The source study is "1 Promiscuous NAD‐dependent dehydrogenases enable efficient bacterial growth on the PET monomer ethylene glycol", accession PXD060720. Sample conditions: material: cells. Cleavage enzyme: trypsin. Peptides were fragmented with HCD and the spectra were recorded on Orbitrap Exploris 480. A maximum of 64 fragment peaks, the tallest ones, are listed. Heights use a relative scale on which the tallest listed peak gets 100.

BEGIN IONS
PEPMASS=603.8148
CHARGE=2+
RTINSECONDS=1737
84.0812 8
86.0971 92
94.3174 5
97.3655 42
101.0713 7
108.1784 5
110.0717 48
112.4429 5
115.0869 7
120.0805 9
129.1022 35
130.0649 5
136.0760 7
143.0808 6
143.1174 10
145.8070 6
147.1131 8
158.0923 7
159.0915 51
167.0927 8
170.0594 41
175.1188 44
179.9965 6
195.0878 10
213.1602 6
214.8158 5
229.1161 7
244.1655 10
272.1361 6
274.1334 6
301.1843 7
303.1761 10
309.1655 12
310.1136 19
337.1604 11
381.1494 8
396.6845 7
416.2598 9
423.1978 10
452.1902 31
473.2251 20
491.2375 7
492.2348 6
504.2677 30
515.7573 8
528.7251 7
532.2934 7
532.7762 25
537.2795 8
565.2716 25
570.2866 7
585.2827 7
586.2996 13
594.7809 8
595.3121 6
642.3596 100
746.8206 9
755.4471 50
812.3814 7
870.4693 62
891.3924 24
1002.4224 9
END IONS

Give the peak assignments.
175.1188 y1 +R | 303.1761 y3 +GA | 416.2598 y4 +I | 642.3596 y6 +PE | 755.4471 y7 +L | 870.4693 y8 +D | 504.2677 y9(2+) +H | 532.7762 y10(2+) +G | 143.0808 b2 +AA | 337.1604 b4 +GH | 452.1902 b5 +D | 565.2716 b6 +L | 158.0923 y1-NH3 | 274.1334 b6-H2O(2+) | 115.0869 a2 | 309.1655 a4 | 537.2795 a6 | 595.3121 parent-NH3(2+) | 167.0927 int. GH-CO | 195.0878 int. GH | 229.1161 int. DL | 310.1136 int. GHD | 381.1494 int. AGHD | 423.1978 int. GHDL | 86.0971 immonium L/I | 110.0717 immonium H

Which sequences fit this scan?
AAGHDLPEIGAR (prob. 99%)

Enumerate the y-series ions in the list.
y1, y3, y4, y6, y7, y8, y9 and y10.